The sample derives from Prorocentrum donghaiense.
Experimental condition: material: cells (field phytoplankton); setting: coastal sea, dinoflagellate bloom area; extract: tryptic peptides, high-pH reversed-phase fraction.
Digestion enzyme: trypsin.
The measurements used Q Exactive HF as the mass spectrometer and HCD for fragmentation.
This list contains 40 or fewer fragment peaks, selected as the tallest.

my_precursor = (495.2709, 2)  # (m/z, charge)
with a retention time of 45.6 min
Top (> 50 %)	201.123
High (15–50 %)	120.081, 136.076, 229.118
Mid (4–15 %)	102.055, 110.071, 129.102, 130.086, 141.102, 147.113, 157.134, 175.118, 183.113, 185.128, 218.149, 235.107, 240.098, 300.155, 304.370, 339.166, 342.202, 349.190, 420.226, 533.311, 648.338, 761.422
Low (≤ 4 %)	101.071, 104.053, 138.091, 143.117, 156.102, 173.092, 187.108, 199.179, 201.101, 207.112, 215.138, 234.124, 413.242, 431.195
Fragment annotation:
147.113: y(1)
218.149: y(2)
349.190: y(3)
420.226: y(4)
533.311: y(5)
648.338: y(6)
761.422: y(7)
229.118: b(2)
342.202: b(3)
129.102: y(1)-H2O
130.086: y(1)-NH3
201.123: a(2)
157.134: LA-CO internal
185.128: LA internal
300.155: DLA internal
431.195: DLAM internal
104.053: imm. M
Candidates, best first:
1) DLLDLAMAK: 99%
Formula: C43H76N10O14S
Calculated monoisotopic mass: 988.5263 Da
Precursor mass error: +0.9 ppm
Intensity explained: 66%
Neutral mass: 988.527 Da
Residues whose order the peaks leave open: D1-L2